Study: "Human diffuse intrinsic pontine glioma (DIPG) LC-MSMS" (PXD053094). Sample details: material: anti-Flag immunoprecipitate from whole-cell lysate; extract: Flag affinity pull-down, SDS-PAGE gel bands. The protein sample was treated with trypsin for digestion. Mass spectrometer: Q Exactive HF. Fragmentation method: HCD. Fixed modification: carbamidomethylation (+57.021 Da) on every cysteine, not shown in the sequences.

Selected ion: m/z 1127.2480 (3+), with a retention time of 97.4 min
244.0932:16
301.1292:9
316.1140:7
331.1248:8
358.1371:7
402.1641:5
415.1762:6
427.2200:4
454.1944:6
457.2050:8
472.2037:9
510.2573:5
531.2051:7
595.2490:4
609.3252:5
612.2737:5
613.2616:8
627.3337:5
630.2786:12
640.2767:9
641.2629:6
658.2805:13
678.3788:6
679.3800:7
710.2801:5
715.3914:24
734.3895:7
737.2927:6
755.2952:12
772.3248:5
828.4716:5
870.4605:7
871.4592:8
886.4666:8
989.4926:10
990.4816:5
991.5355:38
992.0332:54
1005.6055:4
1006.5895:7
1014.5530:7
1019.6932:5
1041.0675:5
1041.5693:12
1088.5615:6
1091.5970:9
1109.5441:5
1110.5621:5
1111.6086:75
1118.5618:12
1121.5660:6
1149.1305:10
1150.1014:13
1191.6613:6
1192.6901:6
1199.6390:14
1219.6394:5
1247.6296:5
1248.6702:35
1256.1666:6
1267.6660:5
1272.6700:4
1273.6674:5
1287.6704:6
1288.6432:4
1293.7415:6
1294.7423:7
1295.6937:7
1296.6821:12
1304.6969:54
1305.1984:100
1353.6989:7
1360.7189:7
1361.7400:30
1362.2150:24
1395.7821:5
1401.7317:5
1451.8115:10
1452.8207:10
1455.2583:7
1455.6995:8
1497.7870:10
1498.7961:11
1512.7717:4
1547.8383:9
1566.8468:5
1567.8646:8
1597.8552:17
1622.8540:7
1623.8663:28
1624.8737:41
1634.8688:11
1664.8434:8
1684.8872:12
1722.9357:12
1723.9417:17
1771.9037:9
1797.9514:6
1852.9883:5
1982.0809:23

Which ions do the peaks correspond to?
427.2200: int. PLTD, 454.1944: b4-H2O, 472.2037: b4, 627.3337: int. PLTDTV, 640.2767: b5-H2O, 641.2629: b5-NH3, 658.2805: b5, 715.3914: y6, 755.2952: b6-NH3, 772.3248: b6, 828.4716: y7, 886.4666: y14^2+, 991.5355: y16^2+, 992.0332: y16^2+ M+1, 1014.5530: y8, 1041.0675: y17^2+, 1041.5693: y17^2+ M+1, 1091.5970: y18^2+, 1111.6086: y9, 1121.5660: parent-NH3^3+, 1199.6390: y20^2+, 1248.6702: y10, 1256.1666: y21^2+, 1295.6937: y22-H2O^2+, 1304.6969: y22^2+, 1305.1984: y22^2+ M+1, 1361.7400: y11, 1547.8383: y12, 1634.8688: y13, 1771.9037: y14, 1982.0809: y16

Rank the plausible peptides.
EVENWNPLTDTVPIHSWIHPWLPLMQAR
Certainty: 0.99
Other candidates: -

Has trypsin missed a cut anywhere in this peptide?
Zero.

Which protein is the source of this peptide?
Tuftelin-interacting protein 11 (TFIP11, Q9UBB9), residues 535 to 562.

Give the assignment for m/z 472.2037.
Identity of m/z 472.2037: b4 - the first 4 residues (EVEN), charge 1+.